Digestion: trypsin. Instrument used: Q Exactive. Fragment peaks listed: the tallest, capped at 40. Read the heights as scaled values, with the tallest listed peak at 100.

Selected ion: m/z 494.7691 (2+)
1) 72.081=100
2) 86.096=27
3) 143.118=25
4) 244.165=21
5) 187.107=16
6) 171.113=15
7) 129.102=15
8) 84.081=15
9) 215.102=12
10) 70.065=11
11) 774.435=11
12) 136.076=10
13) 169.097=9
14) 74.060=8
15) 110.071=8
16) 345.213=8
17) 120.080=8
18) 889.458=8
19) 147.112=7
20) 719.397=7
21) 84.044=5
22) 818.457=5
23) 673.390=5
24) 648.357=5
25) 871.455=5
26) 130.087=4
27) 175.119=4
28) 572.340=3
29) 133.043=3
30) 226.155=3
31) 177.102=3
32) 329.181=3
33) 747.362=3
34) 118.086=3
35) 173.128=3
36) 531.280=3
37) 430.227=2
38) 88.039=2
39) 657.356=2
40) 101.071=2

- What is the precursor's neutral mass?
  Multiplying (m/z − 1.00728) by 2 gives a neutral mass of 987.524 Da.

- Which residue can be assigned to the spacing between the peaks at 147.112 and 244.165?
  Observed difference: 97.053. Matching residue: proline (P). Residue mass: 97.053.

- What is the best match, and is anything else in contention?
  VDTTNLTPK
Assignment confidence: near certain, 99%

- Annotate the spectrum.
  * 70.065 = imm. P
* 72.081 = imm. V
* 74.060 = imm. T
* 84.081 = imm. K-17
* 86.096 = imm. L/I
* 88.039 = imm. D
* 129.102 = y1-18
* 130.087 = y1-17
* 147.112 = y1
* 187.107 = a2
* 215.102 = b2
* 226.155 = y2-18
* 244.165 = y2
* 329.181 = int TNL
* 345.213 = y3
* 430.227 = int TTNL
* 572.340 = y5
* 673.390 = y6
* 774.435 = y7
* 871.455 = y8-18
* 889.458 = y8

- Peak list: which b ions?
  b2.

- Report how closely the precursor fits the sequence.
  Using the theoretical m/z of 494.7691, one obtains an error of 0.0 ppm.

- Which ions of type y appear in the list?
  y1, y2, y3, y5, y6, y7 and y8.